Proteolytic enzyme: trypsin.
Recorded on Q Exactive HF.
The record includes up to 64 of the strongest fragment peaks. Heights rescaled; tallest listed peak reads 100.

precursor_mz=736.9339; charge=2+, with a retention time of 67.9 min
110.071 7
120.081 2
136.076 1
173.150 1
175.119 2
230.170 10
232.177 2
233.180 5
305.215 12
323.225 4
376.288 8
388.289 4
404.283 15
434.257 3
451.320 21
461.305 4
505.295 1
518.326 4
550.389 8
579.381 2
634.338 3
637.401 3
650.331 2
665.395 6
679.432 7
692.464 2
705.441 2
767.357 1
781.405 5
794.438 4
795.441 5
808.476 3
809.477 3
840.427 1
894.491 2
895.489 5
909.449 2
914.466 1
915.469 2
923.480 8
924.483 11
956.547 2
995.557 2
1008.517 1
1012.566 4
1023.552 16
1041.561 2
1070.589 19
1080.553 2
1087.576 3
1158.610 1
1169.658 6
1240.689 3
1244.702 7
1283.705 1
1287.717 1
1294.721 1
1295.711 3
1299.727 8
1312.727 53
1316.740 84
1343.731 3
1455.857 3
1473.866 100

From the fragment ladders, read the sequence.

In neutral form, the 2+ precursor at m/z 736.9339 has a mass of 1471.853 Da.

With water plus a proton (19.018) as the starting point, the y ladder from the C-terminus reads:
y1 451.320: +432.302 = K(+304.21)
y2 550.389: +99.069 = V
y3 679.432: +129.043 = E
y4 808.476: +129.044 = E
y6 1012.566: +204.090 = a gap that could be F + G
Interval from the last y ion to the full peptide (MH+): 460.29 = a gap that could be R, or G + V, after taking off the terminal +304.21

b ladder (N-terminus first), start = proton (1.007):
b1 404.283: +403.276 = V with the terminal +304.21
b2 461.305: +57.022 = G
b3 518.326: +57.021 = G
b4 665.395: +147.069 = F
b5 794.438: +129.043 = E
b6 923.480: +129.042 = E
Taking water and the last b ion from MH+ leaves 531.37 = a gap that could be K(+304.21) + V

The peptide in the match is [TMTpro]-VGGFEEVK[TMTpro], at 1471.853 Da by calculation.

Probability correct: 99%
Annotation: 451.32 y1+, 550.39 y2+, 679.43 y3+, 808.48 y4+, 1012.57 y6+, 404.28 b1+, 461.31 b2+, 518.33 b3+, 665.40 b4+, 794.44 b5+, 923.48 b6+, 376.29 a1+, 637.40 a4+, 895.49 a6+, 120.08 immonium F, 305.22 tag ion